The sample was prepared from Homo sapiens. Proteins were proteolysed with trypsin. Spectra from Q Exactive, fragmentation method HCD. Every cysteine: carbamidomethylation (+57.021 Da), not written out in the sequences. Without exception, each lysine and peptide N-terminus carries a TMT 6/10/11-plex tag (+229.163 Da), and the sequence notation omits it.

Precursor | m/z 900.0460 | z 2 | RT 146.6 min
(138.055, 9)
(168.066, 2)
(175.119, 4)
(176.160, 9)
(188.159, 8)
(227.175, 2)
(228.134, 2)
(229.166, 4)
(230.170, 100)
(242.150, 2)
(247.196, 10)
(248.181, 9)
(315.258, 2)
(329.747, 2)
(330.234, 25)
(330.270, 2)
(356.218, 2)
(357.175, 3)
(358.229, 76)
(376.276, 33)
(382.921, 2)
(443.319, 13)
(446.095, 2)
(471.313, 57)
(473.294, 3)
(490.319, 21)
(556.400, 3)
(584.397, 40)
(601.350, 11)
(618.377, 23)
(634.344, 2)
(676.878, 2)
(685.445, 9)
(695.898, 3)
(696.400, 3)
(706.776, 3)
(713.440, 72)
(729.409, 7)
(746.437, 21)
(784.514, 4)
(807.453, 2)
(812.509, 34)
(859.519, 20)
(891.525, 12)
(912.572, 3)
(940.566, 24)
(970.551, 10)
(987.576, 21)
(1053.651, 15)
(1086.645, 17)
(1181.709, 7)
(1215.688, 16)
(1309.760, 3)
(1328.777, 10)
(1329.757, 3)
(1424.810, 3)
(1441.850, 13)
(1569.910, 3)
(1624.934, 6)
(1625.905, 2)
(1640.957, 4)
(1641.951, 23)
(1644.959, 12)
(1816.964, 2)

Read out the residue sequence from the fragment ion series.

The precursor, m/z 900.0460 with charge state 2+, has neutral mass 1798.077 Da.

y series, read from the C-terminus, beginning at water plus a proton (19.018):
y1 376.276: +357.258 = K(+229.16)
y2 490.319: +114.043 = N
y3 618.377: +128.058 = Q
y4 746.437: +128.060 = Q
y5 859.519: +113.082 = L/I
y6 987.576: +128.057 = Q
y7 1086.645: +99.069 = V
y8 1215.688: +129.043 = E
y9 1328.777: +113.089 = L/I
y10 1441.850: +113.073 = L/I
Last y ion to MH+: 357.23 = Q with the terminal +229.16

b ions read from the N-terminal end; the starting point is a proton (1.007):
b1 358.229: +357.222 = Q with the terminal +229.16
b2 471.313: +113.084 = L/I
b3 584.397: +113.084 = L/I
b4 713.440: +129.043 = E
b5 812.509: +99.069 = V
b6 940.566: +128.057 = Q
b7 1053.651: +113.085 = L/I
b8 1181.709: +128.058 = Q
b9 1309.760: +128.051 = Q
From the last b ion to the whole peptide (MH+ - H2O): 471.31 = a mass that would fit K(+229.16) + N

Match = QLLEVQLQQNK, mass (calc.) = 1798.072 Da. The mass differences alone cannot distinguish L from I.

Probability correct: 0.99
Identified fragments: 227.175 (LL internal); 228.134 (VQ internal); 230.170 (tag ion); 242.150 (QL internal); 330.234 (a1); 356.218 (LLE internal); 357.175 (EVQ internal); 358.229 (b1); 376.276 (y1); 443.319 (a2); 471.313 (b2); 473.294 (y2-NH3); 490.319 (y2); 556.400 (a3); 584.397 (b3); 601.350 (y3-NH3); 618.377 (y3); 685.445 (a4); 713.440 (b4); 729.409 (y4-NH3); 746.437 (y4); 784.514 (a5); 812.509 (b5); 859.519 (y5); 891.525 (parent-NH3^2+); 912.572 (a6); 940.566 (b6); 970.551 (y6-NH3); 987.576 (y6); 1053.651 (b7); 1086.645 (y7); 1181.709 (b8); 1215.688 (y8); 1309.760 (b9); 1328.777 (y9); 1441.850 (y10)